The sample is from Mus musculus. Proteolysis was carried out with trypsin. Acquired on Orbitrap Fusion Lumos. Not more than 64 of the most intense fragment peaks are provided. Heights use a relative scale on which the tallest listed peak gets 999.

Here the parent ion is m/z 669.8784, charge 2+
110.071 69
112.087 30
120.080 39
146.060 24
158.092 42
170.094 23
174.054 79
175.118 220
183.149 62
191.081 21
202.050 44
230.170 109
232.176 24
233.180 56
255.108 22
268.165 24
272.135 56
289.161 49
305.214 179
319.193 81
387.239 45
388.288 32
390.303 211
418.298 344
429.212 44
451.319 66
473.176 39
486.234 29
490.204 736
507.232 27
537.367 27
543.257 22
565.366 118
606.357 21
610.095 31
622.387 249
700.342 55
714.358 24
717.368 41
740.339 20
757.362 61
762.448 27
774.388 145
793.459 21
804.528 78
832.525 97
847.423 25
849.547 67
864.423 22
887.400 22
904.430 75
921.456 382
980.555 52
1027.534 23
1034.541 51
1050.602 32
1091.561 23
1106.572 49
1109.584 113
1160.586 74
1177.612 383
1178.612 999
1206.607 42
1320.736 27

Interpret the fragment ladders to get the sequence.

Neutral mass 1337.742 Da (precursor m/z 669.8784, 2+).

y-ion series, C-terminus onward, starting at 19.018 (water plus a proton):
y1 175.118: +156.100 = R
y2 289.161: +114.043 = N
y? 507.232: +218.071 = perhaps A + M(+15.99), or M + S (order unknown)
y? 717.368: +210.136 = perhaps L/I + P (order unknown)
y? 774.388: +57.020 = G
y? 921.456: +147.068 = F
What is left from the last y ion to MH+: 417.29 = L/I with the terminal +304.21

Stepping through the b ions from the N-terminus, beginning from a proton (1.007):
b1 418.298: +417.291 = L/I with the terminal +304.21
b2 565.366: +147.068 = F
b3 622.387: +57.021 = G
b5 832.525: +210.138 = perhaps L/I + P (order unknown)
b? 1050.602: +218.077 = perhaps A + M(+15.99), or M + S (order unknown)
Difference between MH+ less water and the last b ion: 270.14 = perhaps N + R (order unknown)

These singly charged ions give only part of the sequence: (+304.21)-LFG{210.138}{218.077}NR. L is written for L/I.

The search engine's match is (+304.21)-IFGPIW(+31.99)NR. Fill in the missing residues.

210.138 = PI (calculated 210.137)
218.077 = W(+31.99) (calculated 218.069)
The whole peptide comes to 1337.742 Da, against 1337.742 measured.

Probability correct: 90%
What each peak is:
ion	m/z
y3-NH3	490.204
y7	921.456
b1	418.298
b3	622.387
y1	175.118
a1	390.303
intact tag	305.214
y6	774.388
b2	565.366
b5	832.525
a5	804.528
y7-NH3	904.430
y6-NH3	757.362
y2-NH3	272.135
y5-NH3	700.342
y2	289.161
PIW(+31.99) internal	429.212
y1-NH3	158.092
y5	717.368
Imm-F	120.080
b6	1050.602
Imm-R-NH3	112.087
GPIW(+31.99) internal	486.234
a2	537.367
y3	507.232
GPI internal	268.165
PIW(+31.99)N internal	543.257